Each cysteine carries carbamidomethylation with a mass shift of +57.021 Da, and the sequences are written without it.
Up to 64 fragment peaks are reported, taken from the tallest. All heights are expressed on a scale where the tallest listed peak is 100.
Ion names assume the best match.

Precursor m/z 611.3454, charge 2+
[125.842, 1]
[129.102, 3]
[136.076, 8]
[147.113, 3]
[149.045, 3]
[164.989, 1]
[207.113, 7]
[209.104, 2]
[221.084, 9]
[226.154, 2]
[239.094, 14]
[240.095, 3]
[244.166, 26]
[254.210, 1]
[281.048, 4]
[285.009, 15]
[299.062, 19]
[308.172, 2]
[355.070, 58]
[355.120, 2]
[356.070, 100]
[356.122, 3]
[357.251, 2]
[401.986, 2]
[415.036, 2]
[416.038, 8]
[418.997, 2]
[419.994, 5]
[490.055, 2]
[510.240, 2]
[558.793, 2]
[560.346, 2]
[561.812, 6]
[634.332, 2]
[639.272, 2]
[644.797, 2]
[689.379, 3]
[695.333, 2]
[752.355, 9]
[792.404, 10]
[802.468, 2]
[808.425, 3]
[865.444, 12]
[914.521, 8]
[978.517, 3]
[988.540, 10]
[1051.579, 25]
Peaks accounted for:
129.102  y1-H2O
147.113  y1
226.154  y2-H2O
244.166  y2
308.172  b3
357.251  y3
561.812  y10^2
639.272  b6
752.355  b7
865.444  b8
914.521  y8
978.517  b9
1051.579  y9
Peptide call: VAHDSEILLPK [very strong, 99%]
Mods: none; Formula: C55H92N14O17; Monoisotopic mass: 1220.6765 Da; Cleavages seen: 8 of 10; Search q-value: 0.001; Taxon: Trichoplusia ni; Peptide ends: one end was not made by the enzyme

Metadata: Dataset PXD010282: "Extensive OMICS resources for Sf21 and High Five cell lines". The study's record names Spodoptera frugiperda and Trichoplusia ni. Digestion: trypsin. Fragment m/z values are singly charged equivalents where a charge could be assigned, and as recorded otherwise.